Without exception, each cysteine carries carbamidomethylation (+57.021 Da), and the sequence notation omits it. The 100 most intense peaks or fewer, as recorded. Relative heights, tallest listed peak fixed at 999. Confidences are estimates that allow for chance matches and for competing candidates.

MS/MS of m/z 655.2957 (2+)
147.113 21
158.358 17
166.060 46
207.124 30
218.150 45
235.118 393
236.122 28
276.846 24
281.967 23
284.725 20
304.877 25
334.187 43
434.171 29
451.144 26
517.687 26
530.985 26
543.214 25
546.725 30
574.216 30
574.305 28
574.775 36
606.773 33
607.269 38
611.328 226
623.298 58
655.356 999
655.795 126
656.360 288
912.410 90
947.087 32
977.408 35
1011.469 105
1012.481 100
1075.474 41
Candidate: PHVTHM[+15.9949]DEEAK
P(correct): 98%
Mods: oxidation on M6
Calculated monoisotopic mass: 1308.5769 Da
Error: -0.0 ppm
Explained intensity: 34%
Bond coverage: 5 of 10
From protein: Short/branched chain specific acyl-CoA dehydrogenase, mitochondrial (Bd1973, Q6MLN4)
Position in protein: 35-45
Taxon: Bdellovibrio bacteriovorus
Neutral mass: 1308.577 Da
Assigned peaks: 147.11 = y1, 207.12 = a2, 218.15 = y2, 235.12 = b2, 236.12 = b2 iso1, 334.19 = b3, 546.73 = b9^2, 606.77 = y10^2, 607.27 = y10^2 iso1, 623.30 = prec-64^2, 912.41 = y8-64, 1011.47 = y9-64, 1012.48 = y9-64 iso1, 1075.47 = y9

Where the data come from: Experimental condition: organism: Bdellovibrio bacteriovorus; material: cells; extract: whole cell extract; method: Q Exactive, HCD, 120 min gradient. Digest: trypsin. Fragmentation mode: HCD.